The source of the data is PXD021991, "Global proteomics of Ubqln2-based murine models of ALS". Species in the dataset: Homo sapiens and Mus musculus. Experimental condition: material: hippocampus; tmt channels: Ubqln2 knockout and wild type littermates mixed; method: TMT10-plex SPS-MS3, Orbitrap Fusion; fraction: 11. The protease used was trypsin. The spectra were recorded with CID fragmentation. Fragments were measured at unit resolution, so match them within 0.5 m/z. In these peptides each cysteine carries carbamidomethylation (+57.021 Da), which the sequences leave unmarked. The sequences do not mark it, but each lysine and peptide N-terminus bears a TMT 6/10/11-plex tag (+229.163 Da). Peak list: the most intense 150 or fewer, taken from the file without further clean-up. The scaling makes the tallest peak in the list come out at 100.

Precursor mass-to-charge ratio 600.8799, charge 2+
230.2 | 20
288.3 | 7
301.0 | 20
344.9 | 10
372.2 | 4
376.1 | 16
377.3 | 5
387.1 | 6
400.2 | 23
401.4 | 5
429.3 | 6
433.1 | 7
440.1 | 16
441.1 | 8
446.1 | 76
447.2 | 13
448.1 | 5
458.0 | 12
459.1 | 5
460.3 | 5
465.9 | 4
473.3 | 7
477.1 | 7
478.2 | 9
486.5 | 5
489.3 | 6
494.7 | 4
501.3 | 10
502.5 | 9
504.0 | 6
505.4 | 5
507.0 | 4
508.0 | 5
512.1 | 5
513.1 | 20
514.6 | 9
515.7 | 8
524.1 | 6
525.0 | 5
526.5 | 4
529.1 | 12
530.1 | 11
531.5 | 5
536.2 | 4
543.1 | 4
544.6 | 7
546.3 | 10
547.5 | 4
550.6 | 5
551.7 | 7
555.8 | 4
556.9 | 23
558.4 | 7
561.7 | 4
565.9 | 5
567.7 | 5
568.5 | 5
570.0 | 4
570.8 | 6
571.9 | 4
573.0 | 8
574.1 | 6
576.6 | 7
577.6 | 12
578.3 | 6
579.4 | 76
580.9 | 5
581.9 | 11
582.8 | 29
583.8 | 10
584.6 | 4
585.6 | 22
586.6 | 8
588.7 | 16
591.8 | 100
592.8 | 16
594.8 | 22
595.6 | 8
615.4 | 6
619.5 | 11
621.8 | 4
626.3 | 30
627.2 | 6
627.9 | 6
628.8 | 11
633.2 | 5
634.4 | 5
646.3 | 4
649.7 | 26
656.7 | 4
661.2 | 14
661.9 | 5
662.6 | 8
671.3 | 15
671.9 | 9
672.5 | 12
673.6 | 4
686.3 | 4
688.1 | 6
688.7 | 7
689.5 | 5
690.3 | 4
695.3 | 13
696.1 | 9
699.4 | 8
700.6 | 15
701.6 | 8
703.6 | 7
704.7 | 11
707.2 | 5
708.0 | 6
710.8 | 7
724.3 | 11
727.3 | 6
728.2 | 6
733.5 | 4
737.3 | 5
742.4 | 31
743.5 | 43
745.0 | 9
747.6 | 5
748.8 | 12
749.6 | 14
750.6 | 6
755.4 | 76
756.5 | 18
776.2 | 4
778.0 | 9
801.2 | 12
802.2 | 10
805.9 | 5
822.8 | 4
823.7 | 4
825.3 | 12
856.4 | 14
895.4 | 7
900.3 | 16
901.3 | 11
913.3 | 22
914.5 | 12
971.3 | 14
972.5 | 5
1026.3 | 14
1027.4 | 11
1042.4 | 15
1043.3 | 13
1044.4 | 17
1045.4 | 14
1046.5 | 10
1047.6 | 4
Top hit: AVILETGLR [0.99]
Modifications: only the fixed ones
Chemical formula: C51[13C]4H98N13[15N]O15
Theoretical neutral mass: 1199.7441 Da
Bond coverage: 7 of 8
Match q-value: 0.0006
Species: Mus musculus
Observed mass: 1199.745 Da
Order not shown by the fragments: L8-R9
Peaks accounted for: b1 301.0 | y3 344.9 | b2 400.2 | y4 446.1 | y4 iso1 447.2 | b3 513.1 | precursor-H2O 2+ 591.8 | b4 626.3 | b4 iso1 627.2 | b5-H2O 737.3 | b5 755.4 | b5 iso1 756.5 | y7 801.2 | b6 856.4 | b7-H2O 895.4 | y8 900.3 | y8 iso1 901.3 | b7 913.3 | b7 iso1 914.5